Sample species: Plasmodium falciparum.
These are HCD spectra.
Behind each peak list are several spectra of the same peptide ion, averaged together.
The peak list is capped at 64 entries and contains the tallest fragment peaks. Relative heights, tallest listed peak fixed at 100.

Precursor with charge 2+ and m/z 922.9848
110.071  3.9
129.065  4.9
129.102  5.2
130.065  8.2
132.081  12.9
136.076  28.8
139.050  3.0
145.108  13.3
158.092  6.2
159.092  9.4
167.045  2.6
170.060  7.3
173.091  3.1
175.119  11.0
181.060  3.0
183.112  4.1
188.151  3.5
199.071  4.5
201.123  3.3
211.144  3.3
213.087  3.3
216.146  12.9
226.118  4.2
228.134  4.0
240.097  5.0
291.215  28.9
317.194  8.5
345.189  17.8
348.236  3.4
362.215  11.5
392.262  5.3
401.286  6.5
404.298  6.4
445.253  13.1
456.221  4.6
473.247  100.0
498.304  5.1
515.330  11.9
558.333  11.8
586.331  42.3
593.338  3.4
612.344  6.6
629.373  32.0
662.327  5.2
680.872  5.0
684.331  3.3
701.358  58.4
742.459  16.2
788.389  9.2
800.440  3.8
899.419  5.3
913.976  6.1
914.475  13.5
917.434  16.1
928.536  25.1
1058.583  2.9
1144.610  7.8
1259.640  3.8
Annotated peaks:
m/z 175.119: y1 +R
m/z 401.286: y3 +IL
m/z 515.330: y4 +N
m/z 629.373: y5 +N
m/z 742.459: y6 +I
m/z 928.536: y7 +W
m/z 1144.610: y9 +SE
m/z 1259.640: y10 +D
m/z 216.146: b1 +[+144.1021]-A
m/z 345.189: b2 +E
m/z 473.247: b3 +Q
m/z 586.331: b4 +L
m/z 701.358: b5 +D
m/z 788.389: b6 +S
m/z 917.434: b7 +E
m/z 158.092: y1-NH3
m/z 498.304: y4-NH3
m/z 612.344: y5-NH3
m/z 456.221: b3-NH3
m/z 684.331: b5-NH3
m/z 899.419: b7-H2O
m/z 188.151: a1
m/z 317.194: a2
m/z 445.253: a3
m/z 558.333: a4
m/z 913.976: precursor-H2O²⁺
m/z 914.475: precursor-NH3²⁺
m/z 228.134: IN internal
m/z 159.092: imm W
m/z 145.108: tag ion
Best hit: [+144.1021]-AEQLDSEWINNILR (99%)
Elemental formula: C78[13C]3H129N22[15N]O26; Share of listed intensity explained: 72%; Bond coverage: 12 of 13; Stretches of unproven order: none